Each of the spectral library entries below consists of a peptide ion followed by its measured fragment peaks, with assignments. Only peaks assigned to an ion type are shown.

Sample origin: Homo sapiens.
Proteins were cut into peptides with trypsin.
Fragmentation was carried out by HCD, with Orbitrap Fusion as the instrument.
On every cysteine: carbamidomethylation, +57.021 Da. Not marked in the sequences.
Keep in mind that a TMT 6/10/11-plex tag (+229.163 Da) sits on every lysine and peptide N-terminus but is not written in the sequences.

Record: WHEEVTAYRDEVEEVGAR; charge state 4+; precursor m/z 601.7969
136.075 15 imm. Y
158.092 9 y1-17
175.118 30 y1
230.170 100 cleaved tag
277.156 22 b2(2+)
303.176 8 y3
341.680 15 b3(2+)
406.197 20 b4(2+)
416.244 12 b1
553.306 21 b2
660.333 7 y6
661.818 7 y11(2+)
697.343 9 y12(2+)
747.862 18 y13(2+)
797.400 10 y14(2+)
Chance of being right: 99%